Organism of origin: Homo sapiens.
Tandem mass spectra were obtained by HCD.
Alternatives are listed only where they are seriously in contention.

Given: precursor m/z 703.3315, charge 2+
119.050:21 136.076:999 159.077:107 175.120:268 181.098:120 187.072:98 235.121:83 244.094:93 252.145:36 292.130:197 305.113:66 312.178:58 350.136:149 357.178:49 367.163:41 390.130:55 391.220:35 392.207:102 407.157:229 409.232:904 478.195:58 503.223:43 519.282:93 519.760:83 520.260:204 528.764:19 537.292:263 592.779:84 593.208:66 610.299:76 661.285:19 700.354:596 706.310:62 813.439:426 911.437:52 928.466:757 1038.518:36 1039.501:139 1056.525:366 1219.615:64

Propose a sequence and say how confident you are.
DAYQDLYQPHR, 0.99

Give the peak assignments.
136.076 (immonium Y), 159.077 (a2), 175.120 (y1), 187.072 (b2), 235.121 (int PH), 244.094 (int QD), 292.130 (int YQ), 312.178 (y2), 350.136 (b3), 357.178 (int QDL), 391.220 (y3-18), 392.207 (y3-17), 407.157 (int YQD), 409.232 (y3), 478.195 (b4), 519.282 (y4-18), 519.760 (y8-18(2+)), 520.260 (y4-17), 528.764 (y8(2+)), 537.292 (y4), 610.299 (y9(2+)), 700.354 (y5), 706.310 (b6), 813.439 (y6), 911.437 (y7-17), 928.466 (y7), 1038.518 (y8-18), 1039.501 (y8-17), 1056.525 (y8)